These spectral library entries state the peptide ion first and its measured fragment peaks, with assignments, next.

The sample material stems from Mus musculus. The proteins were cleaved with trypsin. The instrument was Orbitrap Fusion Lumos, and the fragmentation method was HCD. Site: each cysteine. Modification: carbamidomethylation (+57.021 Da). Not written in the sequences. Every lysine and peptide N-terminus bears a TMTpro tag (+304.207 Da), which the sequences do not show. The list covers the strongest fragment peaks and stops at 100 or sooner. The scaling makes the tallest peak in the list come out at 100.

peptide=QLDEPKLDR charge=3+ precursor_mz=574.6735
m/z 102.055, Int. 2 "E immonium"
m/z 112.087, Int. 3 "R-NH3 immonium"
m/z 116.071, Int. 3
m/z 149.134, Int. 4
m/z 149.143, Int. 7
m/z 149.154, Int. 8
m/z 149.163, Int. 4
m/z 158.093, Int. 6 "y1-NH3"
m/z 175.119, Int. 71 "y1"
m/z 178.258, Int. 7
m/z 229.118, Int. 3
m/z 230.171, Int. 21
m/z 232.177, Int. 3
m/z 273.119, Int. 5 "y2-NH3"
m/z 290.146, Int. 4 "y2"
m/z 305.215, Int. 10 "tag ion"
m/z 323.225, Int. 4
m/z 365.227, Int. 5
m/z 379.740, Int. 2
m/z 381.213, Int. 28
m/z 388.288, Int. 6
m/z 403.230, Int. 3 "y3"
m/z 405.279, Int. 4 "a1"
m/z 409.725, Int. 4
m/z 426.215, Int. 4
m/z 433.274, Int. 25 "b1"
m/z 449.225, Int. 3
m/z 451.319, Int. 4
m/z 466.796, Int. 40 "y5²⁺"
m/z 518.364, Int. 3 "a2"
m/z 522.313, Int. 12 "y6-H2O²⁺"
m/z 530.363, Int. 3
m/z 531.318, Int. 58 "y6²⁺"
m/z 546.356, Int. 9 "b2"
m/z 568.669, Int. 2 "prec-H2O³⁺"
m/z 588.829, Int. 3 "y7²⁺"
m/z 645.374, Int. 5 "y8²⁺"
m/z 646.400, Int. 3
m/z 660.395, Int. 12 "b6²⁺"
m/z 661.385, Int. 54 "b3"
m/z 709.402, Int. 5
m/z 716.936, Int. 3 "b7²⁺"
m/z 737.916, Int. 2
m/z 746.927, Int. 11
m/z 758.479, Int. 6
m/z 762.433, Int. 6 "a4"
m/z 772.442, Int. 4
m/z 772.930, Int. 5
m/z 773.937, Int. 9
m/z 774.446, Int. 27 "b8²⁺"
m/z 776.462, Int. 11
m/z 781.440, Int. 27
m/z 781.941, Int. 28
m/z 782.443, Int. 32
m/z 782.945, Int. 77
m/z 783.446, Int. 100
m/z 790.428, Int. 27 "b4"
m/z 796.439, Int. 3
m/z 796.942, Int. 6
m/z 798.444, Int. 6
m/z 803.461, Int. 3
m/z 869.511, Int. 3
m/z 886.495, Int. 3
m/z 887.514, Int. 6
m/z 888.500, Int. 3
m/z 889.490, Int. 3
m/z 901.492, Int. 5
m/z 903.504, Int. 5
m/z 904.505, Int. 15
m/z 915.564, Int. 5 "y5-NH3"
m/z 932.588, Int. 15 "y5"
m/z 988.547, Int. 3
m/z 990.551, Int. 4
m/z 991.357, Int. 5
m/z 992.359, Int. 5
m/z 1061.629, Int. 8 "y6"
m/z 1133.631, Int. 3
m/z 1176.657, Int. 10 "y7"
m/z 1235.643, Int. 3
m/z 1239.653, Int. 2
m/z 1289.744, Int. 10 "y8"
m/z 1318.700, Int. 3
m/z 1335.720, Int. 4
m/z 1336.722, Int. 4
m/z 1388.737, Int. 3
m/z 1389.747, Int. 6
m/z 1390.751, Int. 10
m/z 1391.755, Int. 10
m/z 1394.748, Int. 5
m/z 1401.735, Int. 15
m/z 1403.741, Int. 8
m/z 1405.758, Int. 8
m/z 1407.755, Int. 31
m/z 1409.761, Int. 34
m/z 1411.776, Int. 22
m/z 1413.767, Int. 17
m/z 1430.730, Int. 3
m/z 1435.753, Int. 7
m/z 1437.757, Int. 8
m/z 1441.763, Int. 3
Est. probability: 99%

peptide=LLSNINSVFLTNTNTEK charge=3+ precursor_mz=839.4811
m/z 101.874, Int. 3
m/z 104.428, Int. 3
m/z 109.165, Int. 3
m/z 110.012, Int. 3
m/z 110.071, Int. 18
m/z 120.081, Int. 24 "F immonium"
m/z 136.076, Int. 8
m/z 158.965, Int. 6
m/z 171.928, Int. 4
m/z 178.255, Int. 17
m/z 178.265, Int. 31
m/z 184.072, Int. 12 "internal-SN-H2O"
m/z 197.128, Int. 5 "internal-LT-H2O"
m/z 202.083, Int. 11 "internal-SN"
m/z 215.139, Int. 7 "internal-LT"
m/z 216.098, Int. 14 "internal-TN"
m/z 228.134, Int. 8 "internal-NI"
m/z 230.170, Int. 31
m/z 233.166, Int. 9
m/z 233.180, Int. 6
m/z 266.196, Int. 5
m/z 283.141, Int. 7
m/z 287.084, Int. 5
m/z 305.215, Int. 26 "tag ion"
m/z 323.226, Int. 28
m/z 333.856, Int. 5
m/z 334.727, Int. 11
m/z 348.258, Int. 12
m/z 357.728, Int. 11
m/z 378.599, Int. 5
m/z 384.857, Int. 5
m/z 388.289, Int. 20
m/z 390.304, Int. 10 "a1"
m/z 391.265, Int. 6
m/z 392.245, Int. 5
m/z 404.284, Int. 7
m/z 418.300, Int. 35 "b1"
m/z 423.275, Int. 29
m/z 450.318, Int. 8
m/z 451.320, Int. 82 "y1"
m/z 452.283, Int. 7
m/z 506.294, Int. 16
m/z 514.807, Int. 58
m/z 523.813, Int. 46
m/z 531.383, Int. 44 "b2"
m/z 548.374, Int. 7
m/z 550.346, Int. 7
m/z 562.360, Int. 5
m/z 564.343, Int. 12
m/z 564.399, Int. 7
m/z 580.363, Int. 29 "y2"
m/z 610.380, Int. 12
m/z 618.416, Int. 16 "b3"
m/z 629.503, Int. 6
m/z 630.449, Int. 7
m/z 662.915, Int. 6
m/z 663.401, Int. 6 "y3-H2O"
m/z 667.424, Int. 8
m/z 668.442, Int. 13
m/z 681.413, Int. 22 "y3"
m/z 731.455, Int. 9
m/z 732.459, Int. 100 "b4"
m/z 777.439, Int. 6 "y4-H2O"
m/z 778.430, Int. 10 "y4-NH3"
m/z 781.530, Int. 11
m/z 795.451, Int. 26 "y4"
m/z 817.551, Int. 9 "a5"
m/z 829.483, Int. 11
m/z 845.545, Int. 45 "b5"
m/z 866.786, Int. 5
m/z 896.500, Int. 20 "y5"
m/z 943.555, Int. 11
m/z 959.583, Int. 24 "b6"
m/z 993.519, Int. 14
m/z 1010.546, Int. 19 "y6"
m/z 1021.500, Int. 6
m/z 1028.606, Int. 40 "b7-H2O"
m/z 1046.620, Int. 33 "b7"
m/z 1093.603, Int. 6
m/z 1094.565, Int. 9 "y7-NH3"
m/z 1111.594, Int. 18 "y7"
m/z 1127.673, Int. 16 "b8-H2O"
m/z 1145.692, Int. 24 "b8"
m/z 1185.619, Int. 7
m/z 1292.759, Int. 10 "b9"
m/z 1312.697, Int. 7
m/z 1894.976, Int. 6
Est. probability: 99%

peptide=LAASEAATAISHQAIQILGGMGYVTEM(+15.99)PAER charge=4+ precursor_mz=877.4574
m/z 101.071, Int. 8 "Q immonium"
m/z 104.053, Int. 4 "M immonium"
m/z 110.071, Int. 5 "H immonium"
m/z 136.076, Int. 15 "Y immonium"
m/z 175.119, Int. 13 "y1"
m/z 178.256, Int. 8
m/z 178.266, Int. 7
m/z 193.097, Int. 5
m/z 201.124, Int. 2 "internal-IS"
m/z 214.155, Int. 4 "internal-IQ-CO"
m/z 228.134, Int. 4 "internal-LGG"
m/z 230.171, Int. 3
m/z 235.144, Int. 5
m/z 242.150, Int. 7 "internal-IQ"
m/z 246.092, Int. 3 "internal-GGM"
m/z 303.113, Int. 3 "internal-GGMG"
m/z 379.722, Int. 8
m/z 388.728, Int. 8
m/z 418.299, Int. 9 "b1"
m/z 424.194, Int. 3 "internal-SHQA"
m/z 424.247, Int. 13
m/z 455.227, Int. 7 "y4-NH3"
m/z 459.765, Int. 6
m/z 470.236, Int. 4
m/z 472.252, Int. 31 "y4"
m/z 489.337, Int. 5 "b2"
m/z 501.284, Int. 10
m/z 510.290, Int. 4
m/z 536.803, Int. 13
m/z 538.269, Int. 3
m/z 542.965, Int. 5
m/z 543.300, Int. 6
m/z 545.807, Int. 2
m/z 555.289, Int. 14 "y5-CH4SO"
m/z 560.373, Int. 10 "b3"
m/z 580.658, Int. 3
m/z 619.288, Int. 13 "y5"
m/z 623.346, Int. 2
m/z 646.365, Int. 3
m/z 647.408, Int. 3 "b4"
m/z 661.042, Int. 3
m/z 661.376, Int. 5
m/z 665.337, Int. 5
m/z 684.330, Int. 9 "y6-CH4SO"
m/z 705.393, Int. 5 "b12-H2O²⁺"
m/z 705.894, Int. 6 "b12-H2O²⁺+i"
m/z 714.397, Int. 7 "b12²⁺"
m/z 722.908, Int. 9
m/z 748.331, Int. 8 "y6"
m/z 764.931, Int. 4
m/z 776.449, Int. 11 "b5"
m/z 778.424, Int. 46 "b13²⁺"
m/z 785.380, Int. 32 "y7-CH4SO"
m/z 799.946, Int. 3
m/z 804.939, Int. 2 "b14-H2O²⁺"
m/z 805.438, Int. 4 "b14-NH3²⁺"
m/z 813.440, Int. 3
m/z 813.944, Int. 72 "b14²⁺"
m/z 814.445, Int. 82 "b14²⁺+i"
m/z 847.486, Int. 8 "b6"
m/z 849.379, Int. 27 "y7"
m/z 849.461, Int. 2
m/z 856.490, Int. 7
m/z 870.485, Int. 62 "b15²⁺"
m/z 884.448, Int. 23 "y8-CH4SO"
m/z 918.524, Int. 8 "b7"
m/z 920.516, Int. 6
m/z 921.016, Int. 8
m/z 925.512, Int. 3 "b16-H2O²⁺"
m/z 926.007, Int. 4 "b16-NH3²⁺"
m/z 934.515, Int. 78 "b16²⁺"
m/z 935.016, Int. 100 "b16²⁺+i"
m/z 948.445, Int. 22 "y8"
m/z 969.055, Int. 3
m/z 969.562, Int. 4
m/z 977.062, Int. 4
m/z 977.564, Int. 6
m/z 982.549, Int. 4 "b17-NH3²⁺"
m/z 991.057, Int. 25 "b17²⁺"
m/z 991.559, Int. 38 "b17²⁺+i"
m/z 1019.573, Int. 7 "b8"
m/z 1047.505, Int. 11
m/z 1048.099, Int. 5
m/z 1048.493, Int. 7
m/z 1072.597, Int. 4 "b9-H2O"
m/z 1076.109, Int. 2 "b19²⁺"
m/z 1090.606, Int. 5 "b9"
m/z 1104.527, Int. 25 "y10-CH4SO"
m/z 1105.124, Int. 10
m/z 1111.511, Int. 6 "y9"
m/z 1168.529, Int. 13 "y10"
m/z 1199.150, Int. 5
m/z 1203.697, Int. 7 "b10"
m/z 1235.569, Int. 3 "y11-CH4SO"
m/z 1272.703, Int. 2 "b11-H2O"
m/z 1290.721, Int. 5 "b11"
m/z 1293.593, Int. 4
m/z 1349.615, Int. 14 "y13-CH4SO"
m/z 1413.617, Int. 6 "y13"
m/z 1414.612, Int. 7 "y13+i"
Est. probability: 99%

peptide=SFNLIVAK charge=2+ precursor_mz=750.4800
m/z 101.071, Int. 8
m/z 102.055, Int. 6
m/z 110.072, Int. 42
m/z 120.081, Int. 35 "F immonium"
m/z 136.076, Int. 17
m/z 155.162, Int. 7
m/z 156.159, Int. 6
m/z 158.964, Int. 9
m/z 159.092, Int. 7
m/z 159.176, Int. 6
m/z 160.179, Int. 9
m/z 173.092, Int. 8
m/z 173.150, Int. 15
m/z 175.119, Int. 22
m/z 175.156, Int. 7
m/z 178.254, Int. 11
m/z 178.263, Int. 56
m/z 183.149, Int. 7
m/z 190.119, Int. 6
m/z 210.026, Int. 6
m/z 227.103, Int. 6
m/z 230.171, Int. 92
m/z 248.195, Int. 6
m/z 257.161, Int. 5
m/z 258.145, Int. 6
m/z 262.119, Int. 6
m/z 283.140, Int. 9
m/z 288.203, Int. 5
m/z 296.204, Int. 6
m/z 305.215, Int. 57 "tag ion"
m/z 323.225, Int. 67
m/z 348.258, Int. 7
m/z 364.252, Int. 9 "a1"
m/z 365.228, Int. 7
m/z 374.235, Int. 10
m/z 375.204, Int. 5 "internal-FNL"
m/z 376.253, Int. 5
m/z 381.214, Int. 7
m/z 388.289, Int. 26
m/z 392.247, Int. 49 "b1"
m/z 403.280, Int. 11
m/z 404.284, Int. 12
m/z 418.299, Int. 11
m/z 440.284, Int. 7
m/z 451.321, Int. 90 "y1"
m/z 497.815, Int. 6
m/z 511.321, Int. 12 "a2"
m/z 516.366, Int. 8
m/z 517.368, Int. 8
m/z 522.358, Int. 84 "y2"
m/z 531.383, Int. 6
m/z 533.956, Int. 11
m/z 539.317, Int. 19 "b2"
m/z 548.374, Int. 9
m/z 552.962, Int. 7
m/z 563.334, Int. 7
m/z 594.300, Int. 7
m/z 595.301, Int. 8
m/z 597.318, Int. 8
m/z 597.653, Int. 6
m/z 597.984, Int. 10
m/z 598.389, Int. 6
m/z 598.876, Int. 6
m/z 621.427, Int. 69 "y3"
m/z 625.365, Int. 6 "a3"
m/z 628.854, Int. 6
m/z 629.356, Int. 17
m/z 646.435, Int. 7
m/z 647.443, Int. 10
m/z 653.360, Int. 71 "b3"
m/z 694.371, Int. 9
m/z 697.887, Int. 11
m/z 701.387, Int. 5
m/z 734.510, Int. 33 "y4"
m/z 738.451, Int. 34 "a4"
m/z 742.466, Int. 23
m/z 766.444, Int. 87 "b4"
m/z 767.446, Int. 95
m/z 769.446, Int. 6
m/z 828.938, Int. 6
m/z 847.597, Int. 8 "y5"
m/z 848.597, Int. 11
m/z 851.529, Int. 16 "a5"
m/z 879.527, Int. 61 "b5"
m/z 880.531, Int. 100
m/z 896.488, Int. 6
m/z 962.642, Int. 14
m/z 978.598, Int. 41 "b6"
m/z 979.598, Int. 77
m/z 1049.634, Int. 12 "b7"
m/z 1050.636, Int. 41
m/z 1109.704, Int. 12
m/z 1196.743, Int. 6
m/z 1271.789, Int. 14
m/z 1326.812, Int. 7
m/z 1328.812, Int. 14
m/z 1340.825, Int. 39
m/z 1343.826, Int. 31
m/z 1344.830, Int. 46
m/z 1345.834, Int. 78
Est. probability: 99%